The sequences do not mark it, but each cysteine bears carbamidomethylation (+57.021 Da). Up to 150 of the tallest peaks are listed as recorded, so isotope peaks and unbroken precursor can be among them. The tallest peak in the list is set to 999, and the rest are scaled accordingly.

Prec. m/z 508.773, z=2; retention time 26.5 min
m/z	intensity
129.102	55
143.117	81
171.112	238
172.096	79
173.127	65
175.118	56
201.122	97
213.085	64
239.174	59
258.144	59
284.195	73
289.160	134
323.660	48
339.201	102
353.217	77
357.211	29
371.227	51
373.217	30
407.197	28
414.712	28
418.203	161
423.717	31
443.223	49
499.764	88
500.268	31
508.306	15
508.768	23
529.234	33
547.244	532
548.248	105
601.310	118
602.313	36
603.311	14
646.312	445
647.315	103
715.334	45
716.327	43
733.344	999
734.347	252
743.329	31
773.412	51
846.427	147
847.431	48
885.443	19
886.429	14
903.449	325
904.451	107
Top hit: LGLSVEENR
Assignment confidence: firm
Alternatives: none close
Calculated mass: 1015.5298 Da
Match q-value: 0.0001
Protein: Membrane protein insertase YidC (MSMEG_6942, A0R7J7)
Precursor neutral mass: 1015.531 Da
What each peak is:
143.117  a2
171.112  b2
173.127  int(LS-CO)
175.118  y1
201.122  int(LS)
258.144  int(GLS)
284.195  b3
289.160  y2
323.660  y5++
353.217  b4-H2O
357.211  int(GLSV)
371.227  b4
414.712  y7-H2O++
418.203  y3
423.717  y7++
443.223  y8-H2O++
499.764  precursor-H2O++
500.268  precursor-H2O++ isotope
508.768  precursor++
529.234  y4-H2O
547.244  y4
548.248  y4 isotope
646.312  y5
647.315  y5 isotope
715.334  y6-H2O
733.344  y6
734.347  y6 isotope
846.427  y7
847.431  y7 isotope
885.443  y8-H2O
886.429  y8-NH3
903.449  y8
904.451  y8 isotope

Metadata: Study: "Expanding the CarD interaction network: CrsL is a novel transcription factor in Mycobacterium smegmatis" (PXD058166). The analysed material came from Mycolicibacterium smegmatis. Sample conditions: material: cells; genotype: ApeB-FLAG; treatment: anhydrotetracycline induction; dose: 10 ng/mL anhydrotetracycline; time: stationary phase (24 h); medium: Middlebrook 7H9 with 0.2% glycerol and 0.05% Tween 80; extract: anti-FLAG immunoprecipitation eluate. Peptides were produced with trypsin as the protease. Precursors were fragmented using HCD; instrument: Orbitrap Fusion Lumos.